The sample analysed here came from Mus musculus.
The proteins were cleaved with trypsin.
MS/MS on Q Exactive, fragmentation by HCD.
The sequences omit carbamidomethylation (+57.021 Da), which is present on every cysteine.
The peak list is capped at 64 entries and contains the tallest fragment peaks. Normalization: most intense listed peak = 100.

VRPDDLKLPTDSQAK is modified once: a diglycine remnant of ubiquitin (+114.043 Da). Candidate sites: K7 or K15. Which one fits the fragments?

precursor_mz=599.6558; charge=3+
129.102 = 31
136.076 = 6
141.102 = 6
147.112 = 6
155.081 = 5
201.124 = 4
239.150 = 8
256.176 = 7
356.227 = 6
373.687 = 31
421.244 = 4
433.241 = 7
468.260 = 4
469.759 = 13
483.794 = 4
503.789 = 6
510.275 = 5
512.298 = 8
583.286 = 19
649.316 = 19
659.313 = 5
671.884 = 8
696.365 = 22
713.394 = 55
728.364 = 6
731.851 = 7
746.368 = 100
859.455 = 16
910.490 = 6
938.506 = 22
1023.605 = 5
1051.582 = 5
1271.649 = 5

It is K7, and not K15, that fits y7 2+ at 373.687, y7 at 746.368 and b7 at 938.506. Position of the modification: K7. Written out: VRPDDLK[GG]LPTDSQAK.

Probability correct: 0.99
Ions assigned:
y1: 147.112
y4: 433.241
y6: 649.316
y7: 746.368
y7 2+: 373.687
y8: 859.455
b2: 256.176
b4: 468.260
b5: 583.286
b6: 696.365
b7: 938.506
b7 2+: 469.759
b8: 1051.582
y1-H2O: 129.102
y2-NH3: 201.124
y7-H2O: 728.364
b2-NH3: 239.150
int. LK[GG]: 356.227